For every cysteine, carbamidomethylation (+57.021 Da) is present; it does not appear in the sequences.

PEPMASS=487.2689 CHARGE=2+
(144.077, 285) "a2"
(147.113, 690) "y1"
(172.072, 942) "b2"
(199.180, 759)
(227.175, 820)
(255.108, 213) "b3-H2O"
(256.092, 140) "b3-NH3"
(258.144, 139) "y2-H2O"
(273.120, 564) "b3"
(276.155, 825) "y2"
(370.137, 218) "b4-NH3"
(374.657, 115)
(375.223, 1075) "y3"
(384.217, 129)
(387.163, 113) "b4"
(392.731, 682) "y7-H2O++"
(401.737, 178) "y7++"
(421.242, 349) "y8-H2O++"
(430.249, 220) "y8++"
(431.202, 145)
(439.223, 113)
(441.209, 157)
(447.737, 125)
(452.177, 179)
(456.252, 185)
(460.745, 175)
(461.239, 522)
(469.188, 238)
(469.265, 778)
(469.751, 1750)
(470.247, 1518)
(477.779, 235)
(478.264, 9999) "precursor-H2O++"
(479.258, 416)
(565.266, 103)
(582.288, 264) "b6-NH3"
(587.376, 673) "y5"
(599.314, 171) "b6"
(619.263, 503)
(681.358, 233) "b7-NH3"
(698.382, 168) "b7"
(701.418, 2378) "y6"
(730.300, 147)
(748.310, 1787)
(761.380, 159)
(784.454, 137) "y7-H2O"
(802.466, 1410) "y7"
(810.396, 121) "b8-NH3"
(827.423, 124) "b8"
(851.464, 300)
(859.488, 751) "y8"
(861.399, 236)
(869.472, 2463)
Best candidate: NGTNVIVEK (99%)
Molecular formula: C41H72N12O15
Theoretical neutral mass: 972.5240 Da
Precursor error: -0.8 ppm
Matched intensity: 62%
Bond coverage: 7 of 8
Observed mass: 972.523 Da

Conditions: The sample: run type: standard. These are HCD spectra. Source: synthetic peptides.